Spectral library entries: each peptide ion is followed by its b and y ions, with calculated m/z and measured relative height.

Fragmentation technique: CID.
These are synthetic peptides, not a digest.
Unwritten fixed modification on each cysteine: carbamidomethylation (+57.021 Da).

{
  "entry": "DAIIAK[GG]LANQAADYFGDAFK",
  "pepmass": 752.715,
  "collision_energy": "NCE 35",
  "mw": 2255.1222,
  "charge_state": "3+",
  "peakList": [[294.181,5,"y2"],[300.155,35,"b3"],[365.218,7,"y3"],[413.239,24,"b4"],[424.203,4,"y7^2+"],[480.245,11,"y4"],[481.716,6,"y8^2+"],[484.277,21,"b5"],[512.793,2,"b9^2+"],[517.235,3,"y9^2+"],[537.267,65,"y5"],[552.753,6,"y10^2+"],[576.822,25,"b10^2+"],[612.341,56,"b11^2+"],[616.783,16,"y11^2+"],[647.859,52,"b12^2+"],[673.804,68,"y12^2+"],[684.335,73,"y6"],[705.373,23,"b13^2+"],[709.323,29,"y13^2+"],[726.414,20,"b6"],[765.865,21,"y14^2+"],[786.904,30,"b14^2+"],[839.499,27,"b7"],[847.398,46,"y7"],[860.439,20,"b15^2+"],[886.934,90,"y15^2+"],[888.949,6,"b16^2+"],[910.536,63,"b8"],[922.452,66,"y16^2+"],[946.463,8,"b17^2+"],[962.425,75,"y8"],[978.994,100,"y17^2+"],[981.981,10,"b18^2+"],[1024.579,8,"b9"],[1033.463,62,"y9"],[1035.536,27,"y18^2+"],[1055.516,12,"b19^2+"],[1104.500,26,"y10"],[1152.637,7,"b10"],[1223.674,5,"b11"],[1232.558,2,"y11"],[1294.711,3,"b12"],[1409.738,6,"b13"]]
}

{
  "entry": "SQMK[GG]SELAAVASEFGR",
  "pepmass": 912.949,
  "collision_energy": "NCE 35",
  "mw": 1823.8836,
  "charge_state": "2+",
  "peakList": [[347.138,3,"b3"],[379.209,15,"y3"],[454.235,1,"y9^2+"],[495.240,1,"b8^2+"],[508.251,12,"y4"],[510.777,3,"y10^2+"],[530.758,4,"b9^2+"],[575.299,1,"y11^2+"],[580.292,2,"b10^2+"],[589.276,18,"b4"],[595.283,45,"y5"],[615.811,3,"b11^2+"],[618.815,2,"y12^2+"],[659.327,2,"b12^2+"],[666.321,100,"y6"],[676.308,8,"b5"],[739.884,14,"y13^2+"],[765.389,48,"y7"],[797.383,6,"b14^2+"],[805.351,66,"b6"],[825.893,1,"b15^2+"],[836.426,51,"y8"],[869.433,12,"y15^2+"],[907.463,15,"y9"],[918.435,1,"b7"],[989.472,26,"b8"],[1020.547,27,"y10"],[1060.509,24,"b9"],[1149.590,20,"y11"],[1159.578,51,"b10"],[1230.615,25,"b11"],[1236.622,55,"y12"],[1317.647,6,"b12"],[1446.689,7,"b13"],[1478.760,7,"y13"],[1593.758,5,"b14"],[1609.800,4,"y14"],[1650.779,3,"b15"]]
}

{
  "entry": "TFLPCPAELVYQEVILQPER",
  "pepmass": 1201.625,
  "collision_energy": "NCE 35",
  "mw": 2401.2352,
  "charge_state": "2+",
  "peakList": [[401.214,44,"y3"],[529.273,37,"y4"],[619.291,5,"b5"],[642.357,47,"y5"],[755.441,40,"y6"],[854.509,16,"y7"],[892.483,12,"y15^2+"],[916.423,7,"b8"],[983.552,19,"y8"],[1021.025,100,"y17^2+"],[1029.507,7,"b9"],[1077.567,26,"y18^2+"],[1111.611,26,"y9"],[1128.576,14,"b10"],[1274.674,60,"y10"],[1291.639,5,"b11"],[1373.742,28,"y11"],[1419.698,5,"b12"],[1486.826,23,"y12"],[1548.740,5,"b13"],[1615.869,9,"y13"],[1647.809,12,"b14"],[1760.893,14,"b15"],[1783.959,35,"y15"],[1873.977,14,"b16"],[1943.990,2,"y16"]]
}

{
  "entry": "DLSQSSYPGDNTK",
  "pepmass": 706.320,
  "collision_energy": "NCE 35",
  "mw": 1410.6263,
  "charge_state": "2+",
  "peakList": [[229.118,2,"b2"],[248.160,1,"y2"],[316.150,3,"b3"],[362.203,2,"y3"],[444.209,4,"b4"],[477.230,1,"y4"],[531.241,7,"b5"],[534.252,4,"y5"],[548.749,4,"y10^2+"],[592.265,23,"y11^2+"],[618.273,7,"b6"],[631.305,100,"y6"],[648.807,8,"y12^2+"],[781.336,25,"b7"],[794.368,18,"y7"],[881.400,14,"y8"],[968.432,23,"y9"],[1050.438,1,"b10"],[1096.491,3,"y10"],[1164.480,2,"b11"],[1183.523,4,"y11"],[1265.528,3,"b12"]]
}

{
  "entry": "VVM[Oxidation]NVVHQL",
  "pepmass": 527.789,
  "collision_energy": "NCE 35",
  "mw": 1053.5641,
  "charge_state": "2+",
  "peakList": [[199.144,12,"b2"],[260.160,6,"y2"],[346.180,17,"b3"],[397.219,60,"y3"],[398.213,12,"b7^2+"],[428.721,63,"y7^2+"],[460.222,11,"b4"],[462.242,35,"b8^2+"],[478.255,24,"y8^2+"],[496.288,100,"y4"],[559.291,43,"b5"],[595.356,9,"y5"],[658.359,28,"b6"],[709.399,38,"y6"],[795.418,8,"b7"],[856.435,61,"y7"],[923.477,2,"b8"],[955.503,1,"y8"]]
}

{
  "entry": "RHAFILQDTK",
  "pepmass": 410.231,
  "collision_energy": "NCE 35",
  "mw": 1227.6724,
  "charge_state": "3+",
  "peakList": [[147.113,3,"y1"],[147.587,6,"b2^2+"],[183.106,4,"b3^2+"],[246.127,2,"y4^2+"],[248.160,40,"y2"],[256.640,19,"b4^2+"],[294.167,8,"b2"],[302.669,9,"y5^2+"],[313.182,24,"b5^2+"],[359.211,13,"y6^2+"],[363.187,6,"y3"],[365.204,22,"b3"],[369.724,13,"b6^2+"],[432.745,3,"y7^2+"],[433.753,11,"b7^2+"],[468.263,4,"y8^2+"],[491.246,100,"y4"],[512.273,40,"b4"],[536.793,4,"y9^2+"],[541.791,13,"b9^2+"],[604.330,42,"y5"],[625.357,30,"b5"],[717.414,17,"y6"],[738.441,7,"b6"],[864.483,1,"y7"]]
}

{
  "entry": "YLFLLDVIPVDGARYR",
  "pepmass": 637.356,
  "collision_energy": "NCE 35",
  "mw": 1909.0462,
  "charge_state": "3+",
  "peakList": [[277.155,9,"b2"],[311.675,3,"y5^2+"],[369.188,1,"y6^2+"],[418.722,2,"y7^2+"],[424.223,9,"b3"],[467.249,12,"y8^2+"],[523.791,15,"y9^2+"],[537.307,7,"b4"],[573.325,13,"y10^2+"],[622.342,9,"y5"],[630.838,14,"y11^2+"],[650.391,4,"b5"],[687.380,44,"y12^2+"],[743.922,28,"y13^2+"],[765.418,2,"b6"],[817.457,100,"y14^2+"],[864.487,4,"b7"],[873.999,3,"y15^2+"],[977.571,2,"b8"]]
}

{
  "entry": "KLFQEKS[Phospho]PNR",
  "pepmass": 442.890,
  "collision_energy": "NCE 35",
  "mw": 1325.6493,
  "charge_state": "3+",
  "peakList": [[175.119,6,"y1"],[193.611,5,"y3^2+"],[242.186,5,"b2"],[259.160,1,"b4^2+"],[289.162,4,"y2"],[341.158,14,"y5^2+"],[386.215,81,"y3"],[387.729,17,"b6^2+"],[389.255,7,"b3"],[469.708,3,"y7^2+"],[471.228,9,"b7^2+"],[517.313,3,"b4"],[519.755,1,"b8^2+"],[543.242,51,"y8^2+"],[553.213,11,"y4"],[576.776,3,"b9^2+"],[599.784,100,"y9^2+"],[646.356,11,"b5"],[681.308,2,"y5"],[774.451,16,"b6"],[810.351,1,"y6"]]
}

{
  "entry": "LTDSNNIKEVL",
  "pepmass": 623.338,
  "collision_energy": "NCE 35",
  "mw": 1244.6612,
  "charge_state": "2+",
  "peakList": [[215.139,3,"b2"],[231.170,4,"y2"],[330.166,3,"b3"],[360.213,1,"y3"],[417.198,3,"b4"],[443.735,1,"b8^2+"],[488.308,17,"y4"],[508.256,36,"b9^2+"],[516.272,3,"y9^2+"],[531.241,3,"b5"],[557.791,100,"b10^2+"],[566.796,6,"y10^2+"],[601.392,10,"y5"],[645.284,7,"b6"],[715.435,3,"y6"],[758.368,13,"b7"],[829.478,4,"y7"],[886.463,6,"b8"],[916.510,4,"y8"],[1015.505,26,"b9"],[1031.537,9,"y9"],[1114.574,12,"b10"]]
}

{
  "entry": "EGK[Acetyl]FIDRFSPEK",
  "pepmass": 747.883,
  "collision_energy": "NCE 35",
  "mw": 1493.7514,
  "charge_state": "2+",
  "peakList": [[276.155,3,"y2"],[357.177,17,"b3"],[366.682,1,"b6^2+"],[373.208,52,"y3"],[444.732,1,"b7^2+"],[460.240,11,"y4"],[504.245,5,"b4"],[561.783,4,"b9^2+"],[569.798,4,"y9^2+"],[607.309,9,"y5"],[617.329,21,"b5"],[654.851,14,"y10^2+"],[674.830,7,"b11^2+"],[683.362,78,"y11^2+"],[732.356,18,"b6"],[763.410,69,"y6"],[878.437,23,"y7"],[888.457,8,"b7"],[991.521,19,"y8"],[1035.526,18,"b8"],[1122.558,100,"b9"],[1138.589,27,"y9"],[1219.611,3,"b10"],[1348.653,36,"b11"],[1365.716,1,"y11"]]
}

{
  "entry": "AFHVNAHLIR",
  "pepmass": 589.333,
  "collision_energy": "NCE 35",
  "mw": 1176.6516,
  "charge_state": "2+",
  "peakList": [[175.119,2,"y1"],[285.145,1,"b5^2+"],[288.203,4,"y2"],[356.172,26,"b3"],[401.287,7,"y3"],[411.751,2,"y7^2+"],[455.240,12,"b4"],[480.280,100,"y8^2+"],[538.346,13,"y4"],[553.815,10,"y9^2+"],[569.283,6,"b5"],[609.383,10,"y5"],[640.320,8,"b6"],[723.426,49,"y6"],[777.379,5,"b7"],[822.494,37,"y7"],[890.463,5,"b8"],[959.553,4,"y8"],[1003.547,9,"b9"]]
}